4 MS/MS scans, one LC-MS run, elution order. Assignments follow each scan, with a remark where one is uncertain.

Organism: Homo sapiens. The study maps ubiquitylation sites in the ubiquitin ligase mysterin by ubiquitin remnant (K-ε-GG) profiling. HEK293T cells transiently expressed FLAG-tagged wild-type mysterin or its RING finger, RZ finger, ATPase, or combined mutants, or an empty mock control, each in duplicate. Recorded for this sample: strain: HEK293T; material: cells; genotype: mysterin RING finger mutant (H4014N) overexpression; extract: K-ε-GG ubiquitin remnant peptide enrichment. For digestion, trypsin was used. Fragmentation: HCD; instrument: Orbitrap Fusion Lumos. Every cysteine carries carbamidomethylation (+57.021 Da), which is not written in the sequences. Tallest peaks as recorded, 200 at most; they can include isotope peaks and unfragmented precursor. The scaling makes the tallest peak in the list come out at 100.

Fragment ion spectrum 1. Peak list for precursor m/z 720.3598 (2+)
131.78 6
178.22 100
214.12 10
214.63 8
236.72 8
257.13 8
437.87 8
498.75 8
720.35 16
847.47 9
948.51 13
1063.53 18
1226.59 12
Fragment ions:
mz,ion
847.47,y6
948.51,y7 +T
1063.53,y8 +D
1226.59,y9 +Y
214.12,b2 +VN
720.35,parent(2+)
Best candidate: VNYDTTESK[GG]LR
Match confidence: probable
Other possibilities: n/a
Share of listed intensity explained: 35%
Protein match: U1 small nuclear ribonucleoprotein 70 kDa (SNRNP70, P08621)

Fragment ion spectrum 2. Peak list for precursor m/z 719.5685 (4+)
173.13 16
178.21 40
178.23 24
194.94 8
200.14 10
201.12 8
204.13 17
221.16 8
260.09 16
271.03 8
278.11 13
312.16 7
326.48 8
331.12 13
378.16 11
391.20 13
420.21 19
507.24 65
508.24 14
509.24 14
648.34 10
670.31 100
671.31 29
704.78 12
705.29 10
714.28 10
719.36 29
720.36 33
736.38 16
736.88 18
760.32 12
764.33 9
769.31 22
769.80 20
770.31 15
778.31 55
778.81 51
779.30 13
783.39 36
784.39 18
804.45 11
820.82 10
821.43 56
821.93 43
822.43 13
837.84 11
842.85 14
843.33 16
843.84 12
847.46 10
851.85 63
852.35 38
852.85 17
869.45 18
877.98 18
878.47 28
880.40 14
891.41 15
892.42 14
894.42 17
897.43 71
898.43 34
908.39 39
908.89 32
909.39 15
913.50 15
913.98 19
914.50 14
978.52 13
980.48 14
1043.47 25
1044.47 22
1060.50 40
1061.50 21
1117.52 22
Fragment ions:
mz,ion
204.13,y2 +GK
420.21,y4 +SE
507.24,y5 +S
670.31,y6 +Y
783.39,y7 +L
897.43,y8 +N
1060.50,y9 +Y
778.31,b11(2+)
851.85,b12(2+) +F
908.39,b13(2+) +L
880.40,y8-17
1043.47,y9-17
704.78,b10-18(2+)
769.31,b11-18(2+)
842.85,b12-18(2+)
843.33,b12-17(2+)
278.11,internal YN
378.16,internal TEF
391.20,internal LYN
508.24,y5 isotope
671.31,y6 isotope
705.29,b10-18(2+) isotope
778.81,b11(2+) isotope
784.39,y7 isotope
852.35,b12(2+) isotope
852.85,b12(2+) 2nd isotope
898.43,y8 isotope
908.89,b13(2+) isotope
909.39,b13(2+) 2nd isotope
1044.47,y9-17 isotope
1061.50,y9 isotope
Best candidate: NEK[GG]CHDYYTTEFLYNLYSSEGK
Match confidence: probable
Other possibilities: n/a
Share of listed intensity explained: 56%
Protein match: ATP-dependent 6-phosphofructokinase, liver type (PFKL, P17858)

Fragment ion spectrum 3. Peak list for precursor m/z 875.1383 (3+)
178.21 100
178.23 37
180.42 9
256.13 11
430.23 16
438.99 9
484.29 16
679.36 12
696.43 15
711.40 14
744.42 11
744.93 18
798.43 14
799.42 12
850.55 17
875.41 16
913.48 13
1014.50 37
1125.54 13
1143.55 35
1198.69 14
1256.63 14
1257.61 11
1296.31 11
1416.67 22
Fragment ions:
mz,ion
430.23,y4
711.40,y7 +PAL
798.43,y8 +S
913.48,y9 +D
1014.50,y10 +T
1143.55,y11 +E
1256.63,y12 +L
1416.67,y13 +C
696.43,b5
1125.54,y11-18
484.29,internal K[GG]QL
Best candidate: LVK[GG]QLPLTSICLETDSPALGPEK
Match confidence: probable
Other possibilities: n/a
Share of listed intensity explained: 42%
Protein match: Deoxyribonuclease TATDN3 (TATDN3, Q17R31)

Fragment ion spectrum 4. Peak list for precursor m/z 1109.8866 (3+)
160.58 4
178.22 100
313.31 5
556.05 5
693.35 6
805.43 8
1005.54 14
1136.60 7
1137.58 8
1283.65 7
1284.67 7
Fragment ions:
mz,ion
805.43,y7
1005.54,y9 +SL
1136.60,y10 +M
1283.65,y11 +F
Best candidate: ALGLDTGQQQDAQEFSK[GG]LFMSLLEDTLSK
Match confidence: possible
Other possibilities: n/a